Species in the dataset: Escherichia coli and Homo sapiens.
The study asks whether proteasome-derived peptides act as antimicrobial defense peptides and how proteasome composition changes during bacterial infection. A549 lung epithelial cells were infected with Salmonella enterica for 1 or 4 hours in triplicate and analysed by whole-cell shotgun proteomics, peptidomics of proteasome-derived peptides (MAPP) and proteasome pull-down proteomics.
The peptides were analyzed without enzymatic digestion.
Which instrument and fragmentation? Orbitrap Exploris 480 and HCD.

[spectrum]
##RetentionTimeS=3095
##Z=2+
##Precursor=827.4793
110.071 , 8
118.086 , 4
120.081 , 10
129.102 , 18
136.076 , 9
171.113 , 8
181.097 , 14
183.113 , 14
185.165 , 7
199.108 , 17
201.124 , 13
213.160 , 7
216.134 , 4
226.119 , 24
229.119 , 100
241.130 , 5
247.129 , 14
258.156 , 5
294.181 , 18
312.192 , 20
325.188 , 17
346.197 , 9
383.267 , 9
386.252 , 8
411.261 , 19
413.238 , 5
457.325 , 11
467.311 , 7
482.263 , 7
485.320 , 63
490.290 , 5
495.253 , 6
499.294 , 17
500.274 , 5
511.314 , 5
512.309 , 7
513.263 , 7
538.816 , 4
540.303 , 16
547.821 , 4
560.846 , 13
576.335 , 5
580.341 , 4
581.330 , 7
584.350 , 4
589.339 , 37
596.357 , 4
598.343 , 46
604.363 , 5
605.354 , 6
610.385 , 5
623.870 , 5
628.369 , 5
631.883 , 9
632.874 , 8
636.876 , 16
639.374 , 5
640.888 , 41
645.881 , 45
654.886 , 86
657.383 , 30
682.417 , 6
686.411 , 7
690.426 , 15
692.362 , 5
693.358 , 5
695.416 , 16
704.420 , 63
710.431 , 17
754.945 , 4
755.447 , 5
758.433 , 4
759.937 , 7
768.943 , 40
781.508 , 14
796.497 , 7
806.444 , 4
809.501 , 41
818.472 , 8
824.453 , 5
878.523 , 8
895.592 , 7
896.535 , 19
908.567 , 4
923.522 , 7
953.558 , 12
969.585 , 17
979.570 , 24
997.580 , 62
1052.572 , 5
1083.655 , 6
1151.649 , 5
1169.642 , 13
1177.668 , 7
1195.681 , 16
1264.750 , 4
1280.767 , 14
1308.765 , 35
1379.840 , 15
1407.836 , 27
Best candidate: TRKVPQVSTPTLVEV
Confidence: very strong, 99%
Modifications: none; Formula: C73H128N20O23; Theoretical neutral mass: 1652.9461 Da; Share of listed intensity explained: 75%; Protein: Albumin (ALB, P02769); Precursor neutral mass: 1652.944 Da; Residues the ladder does not order: T1-R2, P5-Q6
Peak annotations:
| m/z | ion |
|---|---|
| 118.086 | y1 |
| 171.113 | int TP-CO |
| 181.097 | int TP-H2O |
| 185.165 | int LV-CO |
| 199.108 | int TP |
| 213.160 | int LV |
| 226.119 | int PQ |
| 229.119 | y2-H2O |
| 241.130 | b2-NH3 |
| 247.129 | y2 |
| 258.156 | b2 |
| 294.181 | int PTL-H2O |
| 312.192 | int PTL |
| 325.188 | int VPQ |
| 346.197 | y3 |
| 386.252 | b3 |
| 411.261 | int PTLV |
| 413.238 | int TPTL |
| 457.325 | a4 |
| 467.311 | b4-H2O |
| 485.320 | b4 |
| 490.290 | b9-H2O(2+) |
| 499.294 | b9(2+) |
| 538.816 | b10-H2O(2+) |
| 540.303 | int PTLVE |
| 547.821 | b10(2+) |
| 589.339 | b11-H2O(2+) |
| 598.343 | b11(2+) |
| 639.374 | y6-H2O |
| 645.881 | b12-H2O(2+) |
| 654.886 | b12(2+) |
| 657.383 | y6 |
| 695.416 | b13-H2O(2+) |
| 704.420 | b13(2+) |
| 710.431 | b6 |
| 758.433 | y7 |
| 759.937 | b14-H2O(2+) |
| 768.943 | b14(2+) |
| 781.508 | a7 |
| 809.501 | b7 |
| 818.472 | precursor-H2O(2+) |
| 878.523 | b8-H2O |
| 896.535 | b8 |
| 969.585 | a9 |
| 979.570 | b9-H2O |
| 997.580 | b9 |
| 1169.642 | y11 |
| 1177.668 | b11-H2O |
| 1195.681 | b11 |
| 1280.767 | a12 |
| 1308.765 | b12 |
| 1379.840 | a13 |
| 1407.836 | b13 |